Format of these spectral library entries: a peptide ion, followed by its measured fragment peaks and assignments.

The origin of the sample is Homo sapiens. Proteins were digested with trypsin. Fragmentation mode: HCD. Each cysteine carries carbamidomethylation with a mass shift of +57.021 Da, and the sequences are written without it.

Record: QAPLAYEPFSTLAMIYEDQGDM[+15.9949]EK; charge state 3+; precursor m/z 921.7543
130.086 / 12 [y1-NH3+]
136.076 / 23 [Y immonium]
147.113 / 16 [y1+]
155.081 / 14
172.107 / 17 [a2+]
183.149 / 14
200.103 / 24 [b2+]
217.135 / 18
249.160 / 11
258.145 / 16 [y2-H2O+]
276.155 / 19 [y2+]
280.129 / 27 [b3-NH3+]
282.181 / 18 [internal-APL]
293.113 / 20 [internal-YE]
332.162 / 13 [internal-PFS]
365.219 / 24
393.213 / 51 [b4-NH3+]
407.196 / 15
423.191 / 27 [y3+]
464.250 / 72 [b5-NH3+]
481.275 / 21 [b5+]
522.225 / 14
526.229 / 25
531.239 / 12 [y5-CH4SO+]
538.217 / 18 [y4+]
544.242 / 17
574.289 / 32 [internal-PLAYE]
579.245 / 29
595.237 / 52 [y5+]
599.324 / 12
617.330 / 22 [internal-PFSTLA]
626.329 / 24 [b6-H2O+]
627.317 / 32 [b6-NH3+]
641.826 / 12
644.340 / 80 [b6+]
650.833 / 40
686.350 / 10
695.356 / 34
706.274 / 17 [y6-NH3+]
707.299 / 20
723.297 / 25 [y6+]
746.372 / 20
755.372 / 26 [b7-H2O+]
764.365 / 11
773.383 / 60 [b7+]
822.328 / 29
838.322 / 60 [y7+]
877.433 / 11
949.351 / 12 [y8-H2O+]
951.369 / 27
967.367 / 57 [y8+]
969.356 / 11
1017.509 / 12 [b9+]
1066.425 / 16 [y9-CH4SO+]
1114.434 / 66
1130.430 / 100 [y9+]
1169.556 / 13
1187.576 / 16 [b11-H2O+]
1205.590 / 15 [b11+]
1227.518 / 13
1243.517 / 30 [y10+]
1374.549 / 22 [y11+]
1389.703 / 18 [b13+]
1445.599 / 20 [y12+]
Probability: 99%

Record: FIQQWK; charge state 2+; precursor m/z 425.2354
110.072 / 2
120.081 / 100 [F immonium]
128.081 / 2
129.066 / 2
129.102 / 6 [y1-H2O+]
130.086 / 6 [y1-NH3+]
146.093 / 1
147.113 / 12 [y1+]
159.092 / 15 [W immonium]
170.060 / 1
171.331 / 1
173.129 / 1
180.774 / 1
184.138 / 1
211.119 / 2
233.165 / 83 [a2+]
239.115 / 15
240.099 / 3
251.152 / 2
257.125 / 7 [internal-QQ]
261.160 / 3 [b2+]
287.149 / 2
288.171 / 3
298.156 / 3
299.049 / 2
316.166 / 3 [y2-NH3+]
333.193 / 28 [y2+]
345.512 / 1
370.212 / 2 [internal-IQQ]
443.198 / 2
444.222 / 10 [y3-NH3+]
461.252 / 6 [y3+]
482.722 / 2
554.274 / 6
555.268 / 2
571.300 / 32 [y4-H2O+]
572.285 / 67 [y4-NH3+]
589.310 / 31 [y4+]
702.399 / 24 [y5+]
841.691 / 2
848.495 / 2
Probability: 99%